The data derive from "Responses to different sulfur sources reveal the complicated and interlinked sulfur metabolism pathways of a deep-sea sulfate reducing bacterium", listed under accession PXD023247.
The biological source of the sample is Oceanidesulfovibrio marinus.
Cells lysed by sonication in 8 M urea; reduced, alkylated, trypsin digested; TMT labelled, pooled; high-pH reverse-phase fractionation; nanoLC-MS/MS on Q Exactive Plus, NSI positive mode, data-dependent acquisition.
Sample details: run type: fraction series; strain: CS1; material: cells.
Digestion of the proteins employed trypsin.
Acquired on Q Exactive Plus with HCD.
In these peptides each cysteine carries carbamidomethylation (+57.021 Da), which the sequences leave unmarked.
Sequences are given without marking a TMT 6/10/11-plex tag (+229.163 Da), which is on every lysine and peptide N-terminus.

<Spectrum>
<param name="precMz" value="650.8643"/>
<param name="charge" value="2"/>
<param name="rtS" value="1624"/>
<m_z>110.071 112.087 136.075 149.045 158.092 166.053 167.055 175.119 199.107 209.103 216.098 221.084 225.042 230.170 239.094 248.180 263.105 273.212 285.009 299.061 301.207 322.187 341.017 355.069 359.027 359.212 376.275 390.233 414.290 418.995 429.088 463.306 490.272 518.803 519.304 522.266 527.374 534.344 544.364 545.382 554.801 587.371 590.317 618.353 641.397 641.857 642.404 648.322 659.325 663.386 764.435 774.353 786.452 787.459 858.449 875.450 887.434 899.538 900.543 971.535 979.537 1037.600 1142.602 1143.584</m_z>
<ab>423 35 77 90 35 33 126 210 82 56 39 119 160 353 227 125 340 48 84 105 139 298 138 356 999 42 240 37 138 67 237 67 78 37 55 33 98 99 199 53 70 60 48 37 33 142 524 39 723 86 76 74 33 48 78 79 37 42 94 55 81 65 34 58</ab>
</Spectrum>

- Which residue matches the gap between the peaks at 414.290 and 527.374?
  Gap: 113.084 | Match: leucine or isoleucine (L/I) | Residue mass: 113.084

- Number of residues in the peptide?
  9 residues.

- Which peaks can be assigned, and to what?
  y1 +R at 175.119, y2 +F at 322.187, y4 +AE at 522.266, y5 +H at 659.325, y6 +N[+0.9840] at 774.353, y7 +L at 887.434, b1 +A at 301.207, b2 +L at 414.290, b3 +L at 527.374, b4 +N[+0.9840] at 642.404, b5++ +H at 390.233, b7 +AE at 979.537, b7++ at 490.272, y1-NH3 at 158.092, b8-H2O++ at 554.801, a1 at 273.212, prec-H2O++ at 641.857, imm H at 110.071, imm R-NH3 at 112.087, whole tag at 230.170

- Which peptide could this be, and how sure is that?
  ALLN[+0.9840]HAEFR
P(correct): 0.99